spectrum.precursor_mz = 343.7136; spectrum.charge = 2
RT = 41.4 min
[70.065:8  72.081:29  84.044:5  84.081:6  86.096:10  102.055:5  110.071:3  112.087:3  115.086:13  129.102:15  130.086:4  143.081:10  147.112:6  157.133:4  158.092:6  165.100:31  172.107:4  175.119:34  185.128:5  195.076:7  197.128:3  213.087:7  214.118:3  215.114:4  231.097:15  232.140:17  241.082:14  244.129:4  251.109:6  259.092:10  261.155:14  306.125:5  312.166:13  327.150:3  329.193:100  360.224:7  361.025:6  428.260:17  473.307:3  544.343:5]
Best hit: AAALVNK
Confidence in the match: firm, 99%
Alternatives: none
Intensity explained: 28%
Bonds covered: 5 of 6
Order not shown by the fragments: none
Annotation: y_1+ +K = 147.112; y_2+ +N = 261.155; y_3+ +V = 360.224; y_4+ +L = 473.307; y_5+ +A = 544.343; b_2+ +AA = 143.081; b_3+ +A = 214.118; y_1-H2O+ = 129.102; y_1-NH3+ = 130.086; y_2-NH3+ = 244.129; a_2+ = 115.086; V immonium = 72.081; K-NH3 immonium = 84.081; L/I immonium = 86.096

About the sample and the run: The proteins were cleaved with trypsin. Acquired with HCD fragmentation.